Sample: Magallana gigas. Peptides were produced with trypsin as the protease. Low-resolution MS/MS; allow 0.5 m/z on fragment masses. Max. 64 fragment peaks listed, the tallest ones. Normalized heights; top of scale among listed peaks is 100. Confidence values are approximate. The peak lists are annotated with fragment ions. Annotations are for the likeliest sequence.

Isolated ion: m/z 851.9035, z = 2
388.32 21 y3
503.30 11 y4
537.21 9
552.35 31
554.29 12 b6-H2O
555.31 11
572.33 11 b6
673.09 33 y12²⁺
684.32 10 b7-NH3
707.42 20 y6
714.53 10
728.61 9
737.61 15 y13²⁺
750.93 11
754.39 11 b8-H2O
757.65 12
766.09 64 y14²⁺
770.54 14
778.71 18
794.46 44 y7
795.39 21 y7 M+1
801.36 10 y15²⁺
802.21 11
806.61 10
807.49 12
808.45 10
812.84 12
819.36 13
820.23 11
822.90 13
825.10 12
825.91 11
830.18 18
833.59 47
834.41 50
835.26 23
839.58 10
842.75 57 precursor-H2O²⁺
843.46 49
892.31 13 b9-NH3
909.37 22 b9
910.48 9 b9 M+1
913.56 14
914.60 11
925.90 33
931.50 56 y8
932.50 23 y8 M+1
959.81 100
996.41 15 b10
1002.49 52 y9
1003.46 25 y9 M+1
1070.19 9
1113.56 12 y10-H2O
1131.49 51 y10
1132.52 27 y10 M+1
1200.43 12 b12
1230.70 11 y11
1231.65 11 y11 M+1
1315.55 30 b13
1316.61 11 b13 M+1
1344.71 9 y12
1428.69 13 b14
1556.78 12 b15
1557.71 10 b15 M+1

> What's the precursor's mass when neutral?
With 1.00728 as the proton mass, (m/z − 1.00728) × 2 = 1701.792 Da.

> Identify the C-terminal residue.
Lysine, i.e. K.

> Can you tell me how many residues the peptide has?
16 residues.

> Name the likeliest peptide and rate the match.
TAGENVEAHSGFDLQK (99%)